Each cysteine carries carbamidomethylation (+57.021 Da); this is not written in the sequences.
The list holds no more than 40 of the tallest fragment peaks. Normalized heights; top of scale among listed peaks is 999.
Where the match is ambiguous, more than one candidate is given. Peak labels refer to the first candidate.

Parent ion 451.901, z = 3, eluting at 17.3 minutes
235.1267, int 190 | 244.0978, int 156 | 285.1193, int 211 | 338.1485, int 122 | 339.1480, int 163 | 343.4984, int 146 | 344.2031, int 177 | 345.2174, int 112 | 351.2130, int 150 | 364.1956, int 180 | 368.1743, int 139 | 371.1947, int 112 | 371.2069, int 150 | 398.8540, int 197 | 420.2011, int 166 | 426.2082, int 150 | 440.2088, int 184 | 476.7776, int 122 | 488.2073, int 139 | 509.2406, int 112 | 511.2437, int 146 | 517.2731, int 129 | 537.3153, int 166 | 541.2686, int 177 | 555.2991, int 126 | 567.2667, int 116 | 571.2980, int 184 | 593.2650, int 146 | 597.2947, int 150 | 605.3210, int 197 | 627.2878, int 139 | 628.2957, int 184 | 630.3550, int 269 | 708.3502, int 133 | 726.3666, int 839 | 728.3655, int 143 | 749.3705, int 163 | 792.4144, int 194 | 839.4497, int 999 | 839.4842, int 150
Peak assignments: [(726.3666, "y7+"), (839.4497, "y8+ +I"), (605.3210, "y12++"), (708.3502, "y7-H2O+"), (371.1947, "internal ADAI")]
Putative peptide: SGADAIIVSNHGGR [very likely]
Chemical formula: C55H92N20O20
Backbone bonds with an ion: 3 of 13
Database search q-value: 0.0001
Protein match: LldD, L-lactate dehydrogenase (lldD, Q579D8)
Stretches of unproven order: S1-G2, A3-I6, V8-R14

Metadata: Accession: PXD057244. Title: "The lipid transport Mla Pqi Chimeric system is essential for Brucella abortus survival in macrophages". This one is from Brucella abortus. Cells lysed with DDM buffer and sonicated; avidin blocking; MpcA-StrepTag affinity purification on MagStrep XT beads; FASP tryptic digestion; LC-MS/MS on a timsTOF Pro. Experimental condition: material: cell lysate; extract: Strep-tag affinity pull-down of MpcA (MagStrep XT beads). The sample was digested using trypsin. Data acquired on timsTOF Pro.